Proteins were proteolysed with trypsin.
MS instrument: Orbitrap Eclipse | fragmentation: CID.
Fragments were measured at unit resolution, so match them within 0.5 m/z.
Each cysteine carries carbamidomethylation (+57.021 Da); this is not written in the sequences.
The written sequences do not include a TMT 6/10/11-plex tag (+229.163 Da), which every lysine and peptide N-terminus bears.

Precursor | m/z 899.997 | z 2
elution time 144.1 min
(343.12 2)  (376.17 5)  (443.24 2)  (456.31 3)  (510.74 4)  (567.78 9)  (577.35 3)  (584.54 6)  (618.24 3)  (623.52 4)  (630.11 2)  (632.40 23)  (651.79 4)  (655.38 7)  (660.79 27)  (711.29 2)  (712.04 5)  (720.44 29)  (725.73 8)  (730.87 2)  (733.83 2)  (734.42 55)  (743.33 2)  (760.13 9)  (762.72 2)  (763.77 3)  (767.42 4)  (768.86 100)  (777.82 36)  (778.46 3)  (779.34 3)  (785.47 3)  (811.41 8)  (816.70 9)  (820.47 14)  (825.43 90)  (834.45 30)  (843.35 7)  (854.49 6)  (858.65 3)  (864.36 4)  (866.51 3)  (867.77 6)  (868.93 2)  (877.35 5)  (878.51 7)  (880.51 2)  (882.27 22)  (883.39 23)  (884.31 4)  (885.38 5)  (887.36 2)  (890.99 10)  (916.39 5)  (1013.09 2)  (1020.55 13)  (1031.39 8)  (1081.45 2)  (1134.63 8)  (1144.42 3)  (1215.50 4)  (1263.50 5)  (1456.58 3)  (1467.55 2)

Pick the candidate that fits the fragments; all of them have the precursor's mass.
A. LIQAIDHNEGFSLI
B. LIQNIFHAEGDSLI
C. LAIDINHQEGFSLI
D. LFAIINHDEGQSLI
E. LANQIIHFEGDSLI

Best fit: A
b and y ions with a match: 23 for A, 10 for B, 11 for C, 8 for D and 8 for E.

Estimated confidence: secure
Peak identities: b1 at 343.12, b2 at 456.31, b8++ at 567.78, b9++ at 632.40, b4 at 655.38, b10++ at 660.79, b11++ at 734.42, b12-H2O++ at 768.86, b12++ at 777.82, y7 at 779.34, b13-H2O++ at 825.43, b13++ at 834.45, b6-NH3 at 866.51, b6 at 883.39, b6 iso1 at 884.31, parent-H2O++ at 890.99, y8 at 916.39, b7 at 1020.55, y9 at 1031.39, b8 at 1134.63, y10 at 1144.42, y11 at 1215.50, b9 at 1263.50